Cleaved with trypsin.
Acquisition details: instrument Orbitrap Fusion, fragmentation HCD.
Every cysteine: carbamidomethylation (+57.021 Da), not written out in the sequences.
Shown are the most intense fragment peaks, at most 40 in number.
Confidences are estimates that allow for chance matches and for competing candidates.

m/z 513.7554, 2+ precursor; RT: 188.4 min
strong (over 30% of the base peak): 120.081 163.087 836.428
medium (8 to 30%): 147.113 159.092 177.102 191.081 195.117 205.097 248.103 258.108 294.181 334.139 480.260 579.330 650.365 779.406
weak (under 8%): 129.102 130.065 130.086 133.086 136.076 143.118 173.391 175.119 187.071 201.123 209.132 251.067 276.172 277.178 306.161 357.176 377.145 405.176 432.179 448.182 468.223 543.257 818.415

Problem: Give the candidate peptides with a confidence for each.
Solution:
1) (+43.01)-FGEAVWFK | strong, 90%

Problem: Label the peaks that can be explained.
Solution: 120.08 is imm F; 129.10 is y1-H2O; 130.09 is y1-NH3; 147.11 is y1; 159.09 is imm W; 163.09 is a1; 187.07 is GE internal; 191.08 is b1; 248.10 is b2; 258.11 is GEA internal; 276.17 is y2-H2O; 294.18 is y2; 357.18 is GEAV internal; 377.15 is b3; 448.18 is b4; 480.26 is y3; 579.33 is y4; 650.37 is y5; 779.41 is y6; 818.42 is y7-H2O; 836.43 is y7